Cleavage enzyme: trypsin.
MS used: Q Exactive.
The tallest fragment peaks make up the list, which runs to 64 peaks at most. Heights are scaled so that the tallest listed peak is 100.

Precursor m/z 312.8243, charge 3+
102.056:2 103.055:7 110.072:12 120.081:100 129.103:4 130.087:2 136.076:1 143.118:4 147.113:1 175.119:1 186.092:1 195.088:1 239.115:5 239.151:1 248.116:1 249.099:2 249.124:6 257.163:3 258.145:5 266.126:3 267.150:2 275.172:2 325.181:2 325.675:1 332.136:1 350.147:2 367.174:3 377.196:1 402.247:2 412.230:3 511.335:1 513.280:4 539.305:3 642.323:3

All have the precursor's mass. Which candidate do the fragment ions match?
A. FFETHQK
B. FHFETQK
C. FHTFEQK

A: FFETHQK.

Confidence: 99%
Peak labels: 102.056: imm E | 110.072: imm H | 120.081: imm F | 129.103: y1-H2O | 130.087: y1-NH3 | 147.113: y1 | 239.115: internal-TH | 257.163: y2-H2O | 258.145: y2-NH3 | 266.126: internal-HQ | 267.150: a2 | 275.172: y2 | 367.174: internal-THQ | 412.230: y3 | 513.280: y4 | 642.323: y5